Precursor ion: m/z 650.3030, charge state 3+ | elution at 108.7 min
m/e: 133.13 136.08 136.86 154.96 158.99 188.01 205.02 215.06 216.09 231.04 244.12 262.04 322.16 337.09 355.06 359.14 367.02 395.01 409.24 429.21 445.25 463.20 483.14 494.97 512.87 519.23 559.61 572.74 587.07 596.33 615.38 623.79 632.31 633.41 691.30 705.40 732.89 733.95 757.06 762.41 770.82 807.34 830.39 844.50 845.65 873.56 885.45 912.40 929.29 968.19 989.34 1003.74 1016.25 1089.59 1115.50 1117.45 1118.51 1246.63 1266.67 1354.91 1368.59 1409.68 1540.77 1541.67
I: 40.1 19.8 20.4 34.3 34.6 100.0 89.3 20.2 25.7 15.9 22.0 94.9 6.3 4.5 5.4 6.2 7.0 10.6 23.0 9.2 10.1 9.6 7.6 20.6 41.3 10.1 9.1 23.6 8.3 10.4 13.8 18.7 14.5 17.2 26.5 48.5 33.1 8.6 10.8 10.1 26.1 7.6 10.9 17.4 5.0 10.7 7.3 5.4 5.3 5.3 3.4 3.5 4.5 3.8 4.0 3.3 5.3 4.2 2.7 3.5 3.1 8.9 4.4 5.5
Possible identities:
1) KDESLVSRAMEYMFGW: 99%
Mods: none; Chemical formula: C87H129N21O26S2; Precursor error: +0.6 ppm; Matched intensity: 43%; Bonds covered: 8 of 15; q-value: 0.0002; From protein: Nucleoporin NUP35 (Nup35, Q8R4R6); Species: Mus musculus; Precursor neutral mass: 1947.887 Da; Stretches of unproven order: K1-D2, E3-S4, L5-M10
Fragment annotation: {"y2": 262.04, "y1": 205.02, "b12++": 705.40, "imm. W": 158.99, "b13++": 770.82, "a2": 216.09, "y3": 409.24, "b2": 244.12, "imm. Y": 136.08, "b11++": 623.79, "b14++ or y14-H2O++": 844.50, "b4++": 231.04, "b10++": 559.61, "b12": 1409.68, "y9-H2O++ or y9-NH3++": 587.07, "b3-H2O": 355.06, "b13": 1540.77, "b11": 1246.63, "b10": 1117.45}

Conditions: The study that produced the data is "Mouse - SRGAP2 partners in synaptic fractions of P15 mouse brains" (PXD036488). organism=Mus musculus. The sample: strain: Swiss; material: brain synaptic membrane fraction; time: postnatal day 15; extract: co-immunoprecipitation, on-bead tryptic digest. Protease: trypsin. Mass spectrometer: Orbitrap Fusion. Fragmentation method: HCD. Fragment masses are of low resolution, good to about 0.5 m/z.